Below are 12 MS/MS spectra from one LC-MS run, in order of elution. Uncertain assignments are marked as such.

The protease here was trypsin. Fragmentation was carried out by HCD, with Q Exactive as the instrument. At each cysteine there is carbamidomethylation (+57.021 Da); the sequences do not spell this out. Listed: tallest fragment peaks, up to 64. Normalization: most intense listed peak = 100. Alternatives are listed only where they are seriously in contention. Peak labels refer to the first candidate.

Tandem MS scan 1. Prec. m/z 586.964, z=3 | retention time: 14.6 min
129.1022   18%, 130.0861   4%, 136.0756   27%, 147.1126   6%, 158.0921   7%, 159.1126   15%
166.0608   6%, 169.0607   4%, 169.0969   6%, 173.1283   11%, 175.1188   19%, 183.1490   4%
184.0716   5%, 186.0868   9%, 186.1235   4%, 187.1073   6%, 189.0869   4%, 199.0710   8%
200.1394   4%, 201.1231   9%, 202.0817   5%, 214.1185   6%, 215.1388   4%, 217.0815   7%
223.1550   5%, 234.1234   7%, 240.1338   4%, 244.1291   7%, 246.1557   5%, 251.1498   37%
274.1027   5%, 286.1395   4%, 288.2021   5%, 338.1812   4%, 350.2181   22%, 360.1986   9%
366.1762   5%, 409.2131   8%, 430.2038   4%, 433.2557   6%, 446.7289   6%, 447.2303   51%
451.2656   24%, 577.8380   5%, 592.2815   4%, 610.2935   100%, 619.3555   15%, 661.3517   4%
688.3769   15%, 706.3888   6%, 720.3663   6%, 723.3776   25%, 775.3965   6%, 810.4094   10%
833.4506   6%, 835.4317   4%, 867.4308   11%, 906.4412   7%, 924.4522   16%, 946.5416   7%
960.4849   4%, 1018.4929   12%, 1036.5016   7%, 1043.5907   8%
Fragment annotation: -
Hits: none found

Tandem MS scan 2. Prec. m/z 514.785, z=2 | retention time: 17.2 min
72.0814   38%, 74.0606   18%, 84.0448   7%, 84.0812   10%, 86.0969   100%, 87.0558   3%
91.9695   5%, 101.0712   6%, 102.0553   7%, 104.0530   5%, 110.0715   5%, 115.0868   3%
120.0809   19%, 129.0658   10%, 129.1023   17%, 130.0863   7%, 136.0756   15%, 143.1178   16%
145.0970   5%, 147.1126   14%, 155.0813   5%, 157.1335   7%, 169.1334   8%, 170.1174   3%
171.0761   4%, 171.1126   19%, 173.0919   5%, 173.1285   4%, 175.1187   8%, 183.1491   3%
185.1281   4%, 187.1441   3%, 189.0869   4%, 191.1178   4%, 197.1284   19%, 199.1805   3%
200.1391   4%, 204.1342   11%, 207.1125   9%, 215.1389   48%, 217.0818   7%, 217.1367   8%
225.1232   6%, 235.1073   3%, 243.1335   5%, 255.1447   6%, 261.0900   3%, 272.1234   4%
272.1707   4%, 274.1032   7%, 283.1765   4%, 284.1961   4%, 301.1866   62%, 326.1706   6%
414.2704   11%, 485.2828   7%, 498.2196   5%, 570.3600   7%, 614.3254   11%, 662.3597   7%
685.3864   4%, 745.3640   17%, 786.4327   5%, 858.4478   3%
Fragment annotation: immonium V 72.0814, immonium T 74.0606, immonium E-H2O 84.0448, immonium K-NH3 84.0812, immonium L/I 86.0969, a1+ 102.0553, y1-H2O+ 129.1023, y1-NH3+ 130.0863, y1+ 147.1126, internal PG 155.0813, internal TD-CO 189.0869, y2+ 204.1342, a2+ 215.1389, internal TD 217.0818, b2-H2O+ 225.1232, b2+ 243.1335, internal DGV 272.1234, internal TDG 274.1032, y3-H2O+ 283.1765, y3+ 301.1866, b3-H2O+ 326.1706, y4+ 414.2704, b5-H2O+ 498.2196, y6+ 570.3600, y7+ 685.3864, y8+ 786.4327
Hits:
  EITDGVLPGK, 0.98
Modified residues: none; Theoretical neutral mass: 1027.5550 Da; Matched intensity: 61%; Bonds covered: 7 of 9

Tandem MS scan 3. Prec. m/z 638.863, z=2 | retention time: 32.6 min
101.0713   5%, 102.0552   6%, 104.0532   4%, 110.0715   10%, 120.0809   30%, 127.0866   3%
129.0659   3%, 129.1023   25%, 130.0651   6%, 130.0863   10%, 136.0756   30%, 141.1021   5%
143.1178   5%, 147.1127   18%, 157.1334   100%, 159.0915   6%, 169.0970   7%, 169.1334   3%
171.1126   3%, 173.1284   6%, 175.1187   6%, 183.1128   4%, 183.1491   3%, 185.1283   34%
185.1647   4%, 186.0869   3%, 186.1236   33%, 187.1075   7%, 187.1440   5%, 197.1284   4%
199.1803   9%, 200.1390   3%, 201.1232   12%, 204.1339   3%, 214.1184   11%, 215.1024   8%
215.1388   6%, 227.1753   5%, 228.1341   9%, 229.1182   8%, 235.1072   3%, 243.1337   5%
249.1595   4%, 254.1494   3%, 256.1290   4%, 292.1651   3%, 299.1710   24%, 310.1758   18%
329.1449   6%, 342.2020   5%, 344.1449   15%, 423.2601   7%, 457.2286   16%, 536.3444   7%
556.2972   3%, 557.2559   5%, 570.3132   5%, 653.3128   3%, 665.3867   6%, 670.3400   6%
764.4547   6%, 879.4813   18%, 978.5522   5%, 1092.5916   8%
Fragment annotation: -
Hits: no confident match

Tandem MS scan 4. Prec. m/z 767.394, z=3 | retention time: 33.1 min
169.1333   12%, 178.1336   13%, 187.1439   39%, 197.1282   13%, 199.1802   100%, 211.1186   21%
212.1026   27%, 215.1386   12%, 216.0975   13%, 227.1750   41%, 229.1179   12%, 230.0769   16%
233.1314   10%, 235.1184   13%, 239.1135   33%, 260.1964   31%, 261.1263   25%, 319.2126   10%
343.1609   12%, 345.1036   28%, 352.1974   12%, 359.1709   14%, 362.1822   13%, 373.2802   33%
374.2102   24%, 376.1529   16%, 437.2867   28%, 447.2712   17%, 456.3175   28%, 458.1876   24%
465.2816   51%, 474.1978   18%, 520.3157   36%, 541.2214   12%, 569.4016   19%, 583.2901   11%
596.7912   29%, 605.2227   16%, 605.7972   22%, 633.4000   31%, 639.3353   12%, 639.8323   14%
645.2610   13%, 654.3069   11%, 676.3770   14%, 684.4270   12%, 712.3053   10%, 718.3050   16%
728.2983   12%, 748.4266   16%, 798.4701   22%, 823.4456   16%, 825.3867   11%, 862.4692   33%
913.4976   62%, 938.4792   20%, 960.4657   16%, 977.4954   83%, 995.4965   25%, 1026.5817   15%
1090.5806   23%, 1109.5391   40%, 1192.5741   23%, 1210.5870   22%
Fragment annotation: -
Hits: no confident match

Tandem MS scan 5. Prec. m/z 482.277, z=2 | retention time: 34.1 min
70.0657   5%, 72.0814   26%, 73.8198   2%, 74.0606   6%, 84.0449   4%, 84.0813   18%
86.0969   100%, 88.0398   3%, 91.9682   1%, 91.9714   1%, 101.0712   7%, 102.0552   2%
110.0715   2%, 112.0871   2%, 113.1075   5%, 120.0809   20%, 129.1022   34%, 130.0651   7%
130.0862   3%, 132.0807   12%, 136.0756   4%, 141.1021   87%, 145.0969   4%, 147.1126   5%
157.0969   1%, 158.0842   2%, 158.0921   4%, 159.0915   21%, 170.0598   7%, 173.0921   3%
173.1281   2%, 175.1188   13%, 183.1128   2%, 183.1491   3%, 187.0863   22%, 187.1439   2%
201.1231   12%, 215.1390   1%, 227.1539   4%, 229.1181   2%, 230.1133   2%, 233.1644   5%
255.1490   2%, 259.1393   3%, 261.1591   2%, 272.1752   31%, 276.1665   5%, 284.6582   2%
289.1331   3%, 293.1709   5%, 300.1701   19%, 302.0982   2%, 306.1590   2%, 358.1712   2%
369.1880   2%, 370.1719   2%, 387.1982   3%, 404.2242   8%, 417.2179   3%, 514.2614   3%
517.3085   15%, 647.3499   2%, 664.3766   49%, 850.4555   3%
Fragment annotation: immonium T 74.0606, immonium Q-NH3 84.0449, immonium L/I 86.0969, immonium Q 101.0712, immonium R-NH3 112.0871, immonium F 120.0809, y1-NH3+ 158.0921, immonium W 159.0915, y1+ 175.1188, internal QT 230.1133, internal FL-CO 233.1644, y2-NH3+ 259.1393, internal FL 261.1591, a2+ 272.1752, y2+ 276.1665, b2+ 300.1701, y3-NH3+ 387.1982, y3+ 404.2242, y6-NH3++ 417.2179, y4+ 517.3085, y5-NH3+ 647.3499, y5+ 664.3766, y6+ 850.4555
Hits:
  LWFLQTR, 0.98
Modified residues: none; Theoretical neutral mass: 962.5338 Da; Matched intensity: 51%; Bonds covered: 6 of 6

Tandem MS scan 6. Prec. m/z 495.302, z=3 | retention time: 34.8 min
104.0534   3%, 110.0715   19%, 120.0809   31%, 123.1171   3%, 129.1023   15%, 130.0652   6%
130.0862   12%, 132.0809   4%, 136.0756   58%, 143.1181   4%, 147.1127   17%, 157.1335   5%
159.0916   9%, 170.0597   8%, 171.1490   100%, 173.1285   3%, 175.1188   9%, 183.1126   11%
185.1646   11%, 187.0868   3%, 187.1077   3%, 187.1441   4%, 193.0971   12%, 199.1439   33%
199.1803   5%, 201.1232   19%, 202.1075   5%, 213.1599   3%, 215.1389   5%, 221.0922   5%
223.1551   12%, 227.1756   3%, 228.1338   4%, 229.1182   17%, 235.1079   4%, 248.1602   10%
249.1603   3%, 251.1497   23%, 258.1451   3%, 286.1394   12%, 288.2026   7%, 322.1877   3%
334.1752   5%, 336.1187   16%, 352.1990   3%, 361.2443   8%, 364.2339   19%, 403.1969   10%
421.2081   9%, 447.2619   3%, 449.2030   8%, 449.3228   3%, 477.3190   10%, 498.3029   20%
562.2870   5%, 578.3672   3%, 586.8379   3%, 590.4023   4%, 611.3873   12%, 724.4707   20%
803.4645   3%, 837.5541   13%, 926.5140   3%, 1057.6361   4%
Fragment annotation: -
Hits: unassigned

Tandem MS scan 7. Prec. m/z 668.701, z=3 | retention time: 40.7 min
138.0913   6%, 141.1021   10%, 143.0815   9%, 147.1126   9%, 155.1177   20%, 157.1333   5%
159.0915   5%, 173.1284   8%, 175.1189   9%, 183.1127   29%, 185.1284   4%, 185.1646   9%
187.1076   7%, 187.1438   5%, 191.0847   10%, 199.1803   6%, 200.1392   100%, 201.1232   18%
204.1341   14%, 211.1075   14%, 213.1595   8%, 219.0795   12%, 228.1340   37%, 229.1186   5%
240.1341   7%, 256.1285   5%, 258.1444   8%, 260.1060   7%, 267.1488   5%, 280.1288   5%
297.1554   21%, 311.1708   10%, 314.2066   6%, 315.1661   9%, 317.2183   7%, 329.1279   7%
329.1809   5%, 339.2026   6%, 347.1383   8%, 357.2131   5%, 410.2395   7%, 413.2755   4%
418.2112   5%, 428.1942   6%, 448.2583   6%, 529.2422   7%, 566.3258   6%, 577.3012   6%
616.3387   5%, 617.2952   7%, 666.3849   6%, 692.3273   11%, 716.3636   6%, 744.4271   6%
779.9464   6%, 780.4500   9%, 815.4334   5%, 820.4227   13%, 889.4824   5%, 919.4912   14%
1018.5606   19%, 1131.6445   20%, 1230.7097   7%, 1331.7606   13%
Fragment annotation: y1+ 147.1126, internal LS-CO 173.1284, internal LS-H2O 183.1127, internal VI-CO 185.1646, y2-NH3+ 187.1076, internal SM-CO 191.0847, a2+ 200.1392, internal LS 201.1232, y2+ 204.1341, b2-NH3+ 211.1075, internal VI 213.1595, internal SM 219.0795, b2+ 228.1340, internal GVT-H2O 240.1341, internal GVT 258.1444, internal MAG 260.1060, b3-H2O+ 297.1554, internal TVI 314.2066, b3+ 315.1661, y3+ 317.2183, internal AGVT 329.1809, internal SMAG 347.1383, internal GVTV 357.2131, internal VTVI 413.2755, b4-H2O+ 428.1942, y4+ 448.2583, y10++ 566.3258, y5+ 577.3012, y12++ 666.3849, y6+ 692.3273, y14++ 744.4271, y15++ 779.9464, y15++ isotope 780.4500, y7+ 820.4227, y8+ 919.4912, y9+ 1018.5606, y10+ 1131.6445, y11+ 1230.7097, y12+ 1331.7606
Hits:
  NLSMAGVTVIVVKDEMLGK, 0.99
Modified residues: none; Theoretical neutral mass: 2003.0795 Da; Matched intensity: 75%; Bonds covered: 16 of 18

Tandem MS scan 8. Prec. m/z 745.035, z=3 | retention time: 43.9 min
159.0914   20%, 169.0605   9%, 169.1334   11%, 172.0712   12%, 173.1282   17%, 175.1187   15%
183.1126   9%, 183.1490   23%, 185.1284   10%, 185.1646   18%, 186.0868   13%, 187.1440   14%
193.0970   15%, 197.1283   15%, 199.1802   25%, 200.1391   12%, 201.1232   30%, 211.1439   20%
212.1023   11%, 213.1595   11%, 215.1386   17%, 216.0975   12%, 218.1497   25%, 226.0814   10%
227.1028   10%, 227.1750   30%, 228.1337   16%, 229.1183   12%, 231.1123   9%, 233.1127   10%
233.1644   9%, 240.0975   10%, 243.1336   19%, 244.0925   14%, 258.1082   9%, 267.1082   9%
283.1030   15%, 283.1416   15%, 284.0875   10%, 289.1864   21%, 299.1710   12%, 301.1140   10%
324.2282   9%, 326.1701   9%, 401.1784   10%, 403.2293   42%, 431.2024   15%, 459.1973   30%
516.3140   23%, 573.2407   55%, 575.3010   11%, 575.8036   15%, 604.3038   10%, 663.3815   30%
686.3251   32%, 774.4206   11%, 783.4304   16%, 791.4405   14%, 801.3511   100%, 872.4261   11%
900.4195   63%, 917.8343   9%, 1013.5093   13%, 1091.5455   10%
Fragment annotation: -
Hits: unassigned

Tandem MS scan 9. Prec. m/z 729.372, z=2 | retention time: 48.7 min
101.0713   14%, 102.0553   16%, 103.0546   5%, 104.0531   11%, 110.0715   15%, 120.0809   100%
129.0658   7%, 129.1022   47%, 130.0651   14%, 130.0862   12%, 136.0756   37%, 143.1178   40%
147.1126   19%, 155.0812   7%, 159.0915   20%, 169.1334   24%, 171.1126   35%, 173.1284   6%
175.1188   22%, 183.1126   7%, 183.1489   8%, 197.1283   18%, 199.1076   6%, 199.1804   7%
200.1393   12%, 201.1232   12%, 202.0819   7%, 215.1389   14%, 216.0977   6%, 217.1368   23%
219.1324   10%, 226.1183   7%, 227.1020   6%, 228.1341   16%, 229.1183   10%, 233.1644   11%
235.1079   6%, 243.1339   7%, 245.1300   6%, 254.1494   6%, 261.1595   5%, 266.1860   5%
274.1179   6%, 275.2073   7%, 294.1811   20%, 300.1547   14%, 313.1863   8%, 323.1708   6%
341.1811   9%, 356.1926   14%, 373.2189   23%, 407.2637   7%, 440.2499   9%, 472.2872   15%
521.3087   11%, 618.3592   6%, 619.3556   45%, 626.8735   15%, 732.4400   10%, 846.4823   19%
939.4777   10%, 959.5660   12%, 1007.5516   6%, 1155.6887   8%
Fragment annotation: -
Hits: none found

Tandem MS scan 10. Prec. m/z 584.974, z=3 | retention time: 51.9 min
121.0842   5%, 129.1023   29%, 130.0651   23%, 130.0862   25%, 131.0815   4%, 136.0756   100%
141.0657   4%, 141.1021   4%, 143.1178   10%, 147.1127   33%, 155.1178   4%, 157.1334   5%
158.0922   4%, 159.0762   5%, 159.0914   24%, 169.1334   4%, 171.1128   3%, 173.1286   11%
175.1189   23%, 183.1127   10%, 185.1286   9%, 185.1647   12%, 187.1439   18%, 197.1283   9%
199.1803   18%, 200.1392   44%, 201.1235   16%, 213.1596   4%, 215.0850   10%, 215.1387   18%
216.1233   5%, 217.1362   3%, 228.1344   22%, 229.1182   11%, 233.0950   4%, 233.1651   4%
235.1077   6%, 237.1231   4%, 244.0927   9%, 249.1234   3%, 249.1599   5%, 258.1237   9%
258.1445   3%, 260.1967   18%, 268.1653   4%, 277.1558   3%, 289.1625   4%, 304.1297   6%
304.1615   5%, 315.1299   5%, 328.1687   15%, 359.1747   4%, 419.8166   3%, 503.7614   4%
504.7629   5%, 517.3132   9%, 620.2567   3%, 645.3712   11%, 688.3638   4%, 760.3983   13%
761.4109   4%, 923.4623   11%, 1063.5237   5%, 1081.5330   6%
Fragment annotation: y1-H2O+ 129.1023, y1-NH3+ 130.0862, internal GT-CO 131.0815, immonium Y 136.0756, internal GT-H2O 141.0657, y1+ 147.1127, internal GT 159.0762, immonium W 159.0914, internal LV-CO 185.1647, internal TL-CO 187.1439, internal TL-H2O 197.1283, a2+ 200.1392, internal LV 213.1596, internal MT-H2O 215.0850, internal TL 215.1387, b2+ 228.1344, internal MT 233.0950, internal DQ 244.0927, internal AW 258.1237, internal VGT 258.1445, y2+ 260.1967, internal DQA 315.1299, b3+ 359.1747, y4+ 517.3132, y5+ 645.3712, y6+ 760.3983, y7+ 923.4623, y9-H2O+ 1063.5237, y9+ 1081.5330
Hits:
  NLMTLVGTYDQAWLK, 0.99
Modified residues: none; Theoretical neutral mass: 1751.8916 Da; Matched intensity: 65%; Bonds covered: 9 of 14

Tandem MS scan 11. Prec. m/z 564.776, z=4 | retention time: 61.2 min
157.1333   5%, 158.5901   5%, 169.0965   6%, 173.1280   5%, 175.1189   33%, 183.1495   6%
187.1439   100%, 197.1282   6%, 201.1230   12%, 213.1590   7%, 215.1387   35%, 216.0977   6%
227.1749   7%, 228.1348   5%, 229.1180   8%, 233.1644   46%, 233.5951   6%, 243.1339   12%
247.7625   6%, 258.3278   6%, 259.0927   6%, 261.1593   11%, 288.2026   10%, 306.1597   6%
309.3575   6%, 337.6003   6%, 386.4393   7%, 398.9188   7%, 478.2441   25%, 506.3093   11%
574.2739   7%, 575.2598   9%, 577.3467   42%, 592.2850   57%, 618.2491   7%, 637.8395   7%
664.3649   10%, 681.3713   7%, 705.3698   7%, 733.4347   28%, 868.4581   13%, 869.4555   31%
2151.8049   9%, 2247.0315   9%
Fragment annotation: -
Hits: no peptide assigned

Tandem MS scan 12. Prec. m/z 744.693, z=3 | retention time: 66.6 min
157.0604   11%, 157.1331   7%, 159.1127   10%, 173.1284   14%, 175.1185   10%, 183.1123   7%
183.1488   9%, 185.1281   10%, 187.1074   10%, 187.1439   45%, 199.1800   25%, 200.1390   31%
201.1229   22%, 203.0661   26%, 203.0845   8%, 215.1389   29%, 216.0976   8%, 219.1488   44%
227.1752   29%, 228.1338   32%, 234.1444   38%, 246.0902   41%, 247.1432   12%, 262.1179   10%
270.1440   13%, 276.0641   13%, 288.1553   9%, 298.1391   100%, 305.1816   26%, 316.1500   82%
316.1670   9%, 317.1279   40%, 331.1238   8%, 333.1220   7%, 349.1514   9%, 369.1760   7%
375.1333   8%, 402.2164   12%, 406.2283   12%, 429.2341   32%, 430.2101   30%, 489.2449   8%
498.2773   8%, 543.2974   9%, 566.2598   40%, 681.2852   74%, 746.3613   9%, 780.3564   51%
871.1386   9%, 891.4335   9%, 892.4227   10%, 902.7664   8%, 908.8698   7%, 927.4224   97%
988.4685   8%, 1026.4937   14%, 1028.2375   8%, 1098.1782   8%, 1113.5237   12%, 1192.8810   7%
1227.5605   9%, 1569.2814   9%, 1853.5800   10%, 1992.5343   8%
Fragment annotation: internal LA-CO 157.1331, internal SV-CO 159.1127, internal SI-CO 173.1284, internal SI-H2O 183.1123, internal LA 185.1281, internal SV 187.1074, internal IL-CO 199.1800, internal NI-CO 200.1390, internal SI 201.1229, b2+ 203.0661, internal AM 203.0845, internal VF-CO 219.1488, internal IL 227.1752, internal NI 228.1338, y2+ 234.1444, internal MN 246.0902, internal VF 247.1432, internal FN 262.1179, internal DC 276.0641, a3+ 288.1553, b3-H2O+ 298.1391, y3+ 305.1816, b3+ 316.1500, internal LAM 316.1670, internal AMN 317.1279, internal CTA 333.1220, internal FNS 349.1514, internal VDC 375.1333, y4+ 406.2283, b4+ 429.2341, internal LAMN 430.2101, internal NIFN 489.2449, y5+ 566.2598, y6+ 681.2852, y7+ 780.3564, y8+ 927.4224, y9+ 1026.4937, y10+ 1113.5237, y11+ 1227.5605
Hits:
  DSILAMNIFNSVFVDCTASK, 0.99
Modified residues: only the fixed ones; Theoretical neutral mass: 2231.0602 Da; Matched intensity: 79%; Bonds covered: 13 of 19